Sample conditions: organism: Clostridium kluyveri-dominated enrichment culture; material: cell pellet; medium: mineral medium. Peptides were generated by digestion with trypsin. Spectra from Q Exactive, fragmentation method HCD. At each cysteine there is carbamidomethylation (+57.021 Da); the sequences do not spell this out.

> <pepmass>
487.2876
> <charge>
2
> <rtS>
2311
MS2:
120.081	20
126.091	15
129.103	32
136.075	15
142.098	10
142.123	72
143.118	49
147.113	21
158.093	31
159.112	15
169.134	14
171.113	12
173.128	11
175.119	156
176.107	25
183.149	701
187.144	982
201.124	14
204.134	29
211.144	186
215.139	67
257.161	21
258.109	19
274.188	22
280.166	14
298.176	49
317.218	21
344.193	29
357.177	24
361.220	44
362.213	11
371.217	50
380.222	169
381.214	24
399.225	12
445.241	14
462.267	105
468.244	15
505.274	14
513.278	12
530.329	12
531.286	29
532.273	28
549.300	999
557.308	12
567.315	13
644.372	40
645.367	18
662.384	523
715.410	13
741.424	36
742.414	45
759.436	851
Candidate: TIPLSTSVR
P(correct): 99%
Lower-ranked matches: none in contention
Modified residues: none | Molecular formula: C42H76N12O14 | Mass error: +0.3 ppm | Backbone bonds with an ion: 7 of 8 | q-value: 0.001 | Order not fixed by the main ion series: T1-I2
Ion assignments:
158.093 → y1-NH3
173.128 → internal-LS-CO
175.119 → y1
183.149 → internal-IP-CO
187.144 → a2
201.124 → internal-LS
211.144 → internal-IP
215.139 → b2
257.161 → y2-NH3
274.188 → y2
280.166 → internal-PLS-H2O
298.176 → internal-PLS
344.193 → y3-NH3
361.220 → y3
371.217 → y7-H2O(2+)
380.222 → y7(2+)
399.225 → internal-PLST
445.241 → y4-NH3
462.267 → y4
531.286 → y5-H2O
532.273 → y5-NH3
549.300 → y5
644.372 → y6-H2O
662.384 → y6
741.424 → y7-H2O
742.414 → y7-NH3
759.436 → y7